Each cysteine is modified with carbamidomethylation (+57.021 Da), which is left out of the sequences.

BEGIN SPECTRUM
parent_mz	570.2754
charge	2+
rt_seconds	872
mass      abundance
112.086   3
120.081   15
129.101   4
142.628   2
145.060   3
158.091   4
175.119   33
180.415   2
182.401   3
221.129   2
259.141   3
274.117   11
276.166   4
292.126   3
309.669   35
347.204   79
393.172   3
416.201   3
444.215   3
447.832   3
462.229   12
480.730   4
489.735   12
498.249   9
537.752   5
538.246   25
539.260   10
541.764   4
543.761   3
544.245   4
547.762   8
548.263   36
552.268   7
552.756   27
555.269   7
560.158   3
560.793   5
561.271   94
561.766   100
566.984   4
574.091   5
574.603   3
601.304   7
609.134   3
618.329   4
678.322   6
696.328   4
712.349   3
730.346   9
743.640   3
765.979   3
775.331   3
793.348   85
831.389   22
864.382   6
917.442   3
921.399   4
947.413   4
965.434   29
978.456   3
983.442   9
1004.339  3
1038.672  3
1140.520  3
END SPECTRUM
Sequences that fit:
#1 GSFTERDATR, 0.99
Formula: C46H74N16O18
Bond coverage: 9 of 9
Neutral mass: 1138.536 Da
Residues whose order the peaks leave open: none
Ions assigned: precursor-17^2+ 561.766, precursor-18^2+ 561.271, b7 793.348, y3 347.204, y5^2+ 309.669, y1 175.119, b9 965.434, y7-17 831.389, immonium F 120.081, y4 462.229, y8-17^2+ 489.735, b3-18 274.117, y8^2+ 498.249, y6-17 730.346, y5-17 601.304, b8 864.382, b6 678.322, y2 276.166, y9^2+ 541.764, b9-18 947.413, y5 618.329, y1-17 158.091, b2 145.060, y8-17 978.456, b7-18 775.331, y7-17^2+ 416.201, b3 292.126, b4 393.172, y2-17 259.141, immonium R-17 112.086, y4-18 444.215

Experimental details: The sample: run type: standard. Frag. method: HCD. Source: synthetic peptides.